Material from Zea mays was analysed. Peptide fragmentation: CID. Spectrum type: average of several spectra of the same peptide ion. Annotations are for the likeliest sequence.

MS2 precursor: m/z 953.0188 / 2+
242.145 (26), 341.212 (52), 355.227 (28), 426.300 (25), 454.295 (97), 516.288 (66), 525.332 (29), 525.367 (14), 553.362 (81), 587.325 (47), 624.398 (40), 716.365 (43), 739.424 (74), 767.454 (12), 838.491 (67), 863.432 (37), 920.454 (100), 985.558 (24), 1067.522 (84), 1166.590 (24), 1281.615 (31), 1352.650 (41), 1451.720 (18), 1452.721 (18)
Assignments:
y8: 920.454
b5: 454.295
y9: 1067.522
b6: 553.362
b8: 739.424
b9: 838.491
y4: 516.288
b4: 341.212
y5: 587.325
y6: 716.365
y12: 1352.650
b7: 624.398
y7: 863.432
y11: 1281.615
b3: 242.145
a5: 426.300
y10: 1166.590
b10: 985.558
y13 isotope: 1452.721
y13: 1451.720
a6: 525.367
Interpretation: AAVVLVADVFGFEAPIMR
Reliability: high
Runners-up: n/a
PTMs: none
Molecular formula: C89H141N21O23S
Explained intensity: 94%
Order taken from the database: A1-V3, P15-R18